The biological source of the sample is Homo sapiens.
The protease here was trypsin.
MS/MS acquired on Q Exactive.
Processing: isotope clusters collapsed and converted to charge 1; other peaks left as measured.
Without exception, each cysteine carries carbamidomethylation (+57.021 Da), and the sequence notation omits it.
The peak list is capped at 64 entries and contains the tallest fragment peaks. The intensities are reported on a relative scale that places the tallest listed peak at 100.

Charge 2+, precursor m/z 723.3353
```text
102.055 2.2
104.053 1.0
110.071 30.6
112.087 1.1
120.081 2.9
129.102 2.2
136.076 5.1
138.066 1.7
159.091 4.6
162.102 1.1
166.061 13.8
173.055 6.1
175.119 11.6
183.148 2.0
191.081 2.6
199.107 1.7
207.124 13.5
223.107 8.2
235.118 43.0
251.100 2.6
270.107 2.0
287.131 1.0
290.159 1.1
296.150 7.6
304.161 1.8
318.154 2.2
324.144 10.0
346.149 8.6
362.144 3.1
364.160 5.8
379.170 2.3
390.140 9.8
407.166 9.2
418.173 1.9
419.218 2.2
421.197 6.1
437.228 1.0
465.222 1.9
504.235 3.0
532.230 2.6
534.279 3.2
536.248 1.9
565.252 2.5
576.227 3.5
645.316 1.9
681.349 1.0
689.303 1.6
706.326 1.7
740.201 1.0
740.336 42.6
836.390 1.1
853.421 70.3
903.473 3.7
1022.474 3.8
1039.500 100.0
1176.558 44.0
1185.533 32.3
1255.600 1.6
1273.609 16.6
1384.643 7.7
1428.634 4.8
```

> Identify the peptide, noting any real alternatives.
#1 [Carbamyl]-EPHWLFGTMER (confidence 90%)

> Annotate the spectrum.
102.06	immonium E
104.05	immonium M
110.07	immonium H
112.09	immonium R-NH3
120.08	immonium F
159.09	immonium W
173.06	b1+
175.12	y1+
207.12	internal PH-CO
235.12	internal PH
270.11	b2+
287.13	y2-NH3+
296.15	internal HW-CO
304.16	y2+
324.14	internal HW
379.17	a3+
407.17	b3+
418.17	y3-NH3+
421.20	internal PHW
437.23	internal HWL
534.28	internal PHWL
536.25	y4+
681.35	internal PHWLF
706.33	b5+
740.34	y6+
836.39	y7-NH3+
853.42	y7+
1022.47	y8-NH3+
1039.50	y8+
1176.56	y9+
1255.60	y10-H2O+
1273.61	y10+

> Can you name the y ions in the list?
y1, y2, y4, y6, y7, y8, y9 and y10.

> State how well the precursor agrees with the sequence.
The theoretical m/z is 723.3352, which gives an error of +0.2 ppm.